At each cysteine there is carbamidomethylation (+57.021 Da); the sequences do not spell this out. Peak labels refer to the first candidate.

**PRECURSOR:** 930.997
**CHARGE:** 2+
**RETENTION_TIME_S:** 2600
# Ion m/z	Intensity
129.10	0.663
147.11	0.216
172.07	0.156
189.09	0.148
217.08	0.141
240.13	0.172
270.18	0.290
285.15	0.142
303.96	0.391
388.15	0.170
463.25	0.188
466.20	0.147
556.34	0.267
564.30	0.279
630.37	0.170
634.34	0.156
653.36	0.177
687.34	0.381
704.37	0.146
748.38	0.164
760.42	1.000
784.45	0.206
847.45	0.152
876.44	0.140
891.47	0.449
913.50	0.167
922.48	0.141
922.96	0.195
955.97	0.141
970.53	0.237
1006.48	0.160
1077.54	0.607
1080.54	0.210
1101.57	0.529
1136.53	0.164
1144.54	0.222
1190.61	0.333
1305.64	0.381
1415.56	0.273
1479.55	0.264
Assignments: y1 +K = 147.11, y5 = 463.25, y6 +T = 564.30, y8 +PV = 760.42, y9 +M = 891.47, y10 +W = 1077.54, y11 +I = 1190.61, y12 +D = 1305.64, b5 = 556.34, b7 +DI = 784.45, b8 +W = 970.53, b9 +M = 1101.57, y1-H2O = 129.10, b2-H2O = 240.13, b6-H2O = 653.36, precursor-NH3²⁺ = 922.48, internal TS = 189.09
Suggested sequence: KELGKDIWMPVTSASAK
Estimated confidence: 99%
Bond coverage: 8 of 16 | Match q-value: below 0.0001 | Measured neutral mass: 1859.979 Da

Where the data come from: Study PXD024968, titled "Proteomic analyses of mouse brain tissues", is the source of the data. The sample analysed here came from Mus musculus. Proteolysis was carried out with trypsin. Spectra from Q Exactive HF, fragmentation method HCD.